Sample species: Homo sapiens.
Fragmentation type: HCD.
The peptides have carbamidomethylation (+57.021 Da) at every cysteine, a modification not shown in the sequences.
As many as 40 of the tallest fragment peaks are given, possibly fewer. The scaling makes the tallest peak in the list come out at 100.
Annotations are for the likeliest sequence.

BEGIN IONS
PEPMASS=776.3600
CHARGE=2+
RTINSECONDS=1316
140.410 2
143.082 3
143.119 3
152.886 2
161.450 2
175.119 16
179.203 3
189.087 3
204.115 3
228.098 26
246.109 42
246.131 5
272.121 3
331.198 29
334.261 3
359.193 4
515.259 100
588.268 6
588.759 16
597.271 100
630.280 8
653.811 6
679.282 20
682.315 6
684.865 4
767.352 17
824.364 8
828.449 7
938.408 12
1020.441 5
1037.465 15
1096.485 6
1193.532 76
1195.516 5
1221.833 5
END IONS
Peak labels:
175.119  y1
189.087  b2
228.098  b3-H2O
246.109  b3
331.198  a4
359.193  b4
515.259  y4
588.268  y11-H2O(2+)
588.759  y11-NH3(2+)
597.271  y11(2+)
630.280  y5
653.811  y12(2+)
682.315  y13(2+)
767.352  y6
824.364  y7
938.408  y8
1020.441  b11-NH3
1037.465  b11
1096.485  y10
1193.532  y11
Best hit: TSGLPSANGHDPQDR (good, 90%)
Elemental formula: C62H98N22O25 | Share of listed intensity explained: 88% | Backbone bonds with an ion: 10 of 14 | Protein match: Voltage-dependent L-type calcium channel subunit beta-3 (CACNB3, P54284) | Protein positions: 444-458 | Protein's organism: Homo sapiens | Order not shown by the fragments: T1-S2, S6-A7, P12-D14